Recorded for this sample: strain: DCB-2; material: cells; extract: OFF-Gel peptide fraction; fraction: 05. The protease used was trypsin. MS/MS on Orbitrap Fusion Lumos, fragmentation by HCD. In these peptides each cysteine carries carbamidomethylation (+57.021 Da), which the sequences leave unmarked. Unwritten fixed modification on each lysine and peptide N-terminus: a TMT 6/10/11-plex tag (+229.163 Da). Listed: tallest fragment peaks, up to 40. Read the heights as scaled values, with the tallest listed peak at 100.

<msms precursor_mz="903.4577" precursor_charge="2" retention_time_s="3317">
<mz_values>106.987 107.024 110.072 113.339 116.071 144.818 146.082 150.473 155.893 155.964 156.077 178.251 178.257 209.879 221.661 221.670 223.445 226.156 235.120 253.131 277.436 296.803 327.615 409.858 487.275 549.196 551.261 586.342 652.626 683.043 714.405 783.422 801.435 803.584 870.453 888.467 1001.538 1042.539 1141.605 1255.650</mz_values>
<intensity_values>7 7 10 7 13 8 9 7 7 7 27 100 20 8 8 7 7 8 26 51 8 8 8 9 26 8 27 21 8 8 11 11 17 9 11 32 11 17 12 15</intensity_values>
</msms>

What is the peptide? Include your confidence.
QEVQSSPGVNPGGSPH
Estimated confidence: 99%

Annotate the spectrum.
110.072 = imm. H, 156.077 = y1, 235.120 = y2-H2O, 253.131 = y2, 487.275 = b2, 551.261 = y6, 586.342 = b3, 714.405 = b4, 783.422 = b5-H2O, 801.435 = b5, 870.453 = b6-H2O, 888.467 = b6, 1042.539 = b8, 1141.605 = b9, 1255.650 = b10

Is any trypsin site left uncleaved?
Zero.